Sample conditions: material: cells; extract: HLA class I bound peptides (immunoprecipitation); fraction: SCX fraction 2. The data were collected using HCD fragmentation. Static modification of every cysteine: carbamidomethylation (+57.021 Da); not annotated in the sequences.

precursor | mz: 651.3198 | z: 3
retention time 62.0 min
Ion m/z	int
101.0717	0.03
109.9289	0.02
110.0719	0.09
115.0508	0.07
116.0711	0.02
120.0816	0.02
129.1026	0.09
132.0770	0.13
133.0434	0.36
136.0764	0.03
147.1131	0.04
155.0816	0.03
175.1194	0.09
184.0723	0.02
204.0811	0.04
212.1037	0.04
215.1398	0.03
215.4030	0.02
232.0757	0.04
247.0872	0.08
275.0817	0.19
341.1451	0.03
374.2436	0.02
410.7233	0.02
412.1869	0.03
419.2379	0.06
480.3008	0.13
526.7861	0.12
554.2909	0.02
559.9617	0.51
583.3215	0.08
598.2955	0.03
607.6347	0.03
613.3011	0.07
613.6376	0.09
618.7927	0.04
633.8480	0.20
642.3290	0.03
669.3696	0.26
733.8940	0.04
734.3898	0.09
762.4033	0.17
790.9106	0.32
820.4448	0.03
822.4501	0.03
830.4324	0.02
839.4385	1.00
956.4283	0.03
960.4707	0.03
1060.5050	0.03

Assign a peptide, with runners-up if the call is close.
GGCPGGEATLSQPPPRGGTR
Conf.: 99%

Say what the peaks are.
101.0717  imm(Q)
115.0508  b2
133.0434  imm(C(cam))
155.0816  internal PG
175.1194  y1
212.1037  internal PGG
215.1398  internal TL
247.0872  a3
275.0817  b3
341.1451  internal PGGE
410.7233  y8-NH3++
412.1869  internal PGGEA
419.2379  y8++
526.7861  y10++
559.9617  y17+++
583.3215  y11++
613.3011  y18+++
613.6376  y18+++ 13C
633.8480  y12++
669.3696  y13++
733.8940  y14++
762.4033  y15++
790.9106  y16++
820.4448  y8-NH3
830.4324  y17-H2O++
839.4385  y17++